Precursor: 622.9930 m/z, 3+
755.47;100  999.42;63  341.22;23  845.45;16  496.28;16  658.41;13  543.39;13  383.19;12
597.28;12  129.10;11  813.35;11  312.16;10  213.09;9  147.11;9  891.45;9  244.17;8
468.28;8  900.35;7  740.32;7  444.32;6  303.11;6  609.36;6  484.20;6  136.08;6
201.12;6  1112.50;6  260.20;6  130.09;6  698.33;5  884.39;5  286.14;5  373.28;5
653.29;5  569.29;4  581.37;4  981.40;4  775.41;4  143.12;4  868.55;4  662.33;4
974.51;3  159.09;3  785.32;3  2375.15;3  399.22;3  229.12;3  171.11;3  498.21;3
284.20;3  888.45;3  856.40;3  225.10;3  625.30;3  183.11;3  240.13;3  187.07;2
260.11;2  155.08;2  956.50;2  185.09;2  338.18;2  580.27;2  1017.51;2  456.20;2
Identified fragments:
  147.11 y1
  260.20 y2
  373.28 y3
  444.32 y4
  543.39 y5
  658.41 y6
  755.47 y7
  868.55 y8
  260.11 b2
  484.20 b4
  597.28 b5
  698.33 b6
  813.35 b7
  884.39 b8
  999.42 b9
  1112.50 b10
  129.10 y1-H2O
  130.09 y1-NH3
  981.40 b9-H2O
  456.20 a4
  569.29 a5
  856.40 a8
  143.12 internal VA-CO
  171.11 internal VA
  185.09 internal PD-CO
  187.07 internal DA
  201.12 internal DL-CO
  213.09 internal PD
  225.10 internal SH
  229.12 internal DL
  284.20 internal VAL
  286.14 internal DVA
  312.16 internal PDV
  338.18 internal SHL
  383.19 internal PDVA
  399.22 internal DVAL
  496.28 internal PDVAL
  498.21 internal C(cam)SHL
  609.36 internal PDVALL
Rank 1: VC(cam)SHLTDADLPDVALLK (confidence 0.99)
PTMs: carbamidomethylation on C2 | Monoisotopic mass: 1865.9557 Da | Mass error: +0.8 ppm | Protein match: Lysosomal Pro-X carboxypeptidase (NEMVEDRAFT_v1g120931, A7SJW1) | Position in protein: 254-270 | Species: Nematostella vectensis

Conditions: Taxon: Nematostella vectensis. Protein digestion was performed with trypsin. Note that the instrument was Q Exactive. Where isotope peaks gave a fragment's charge, it was converted to its singly charged m/z.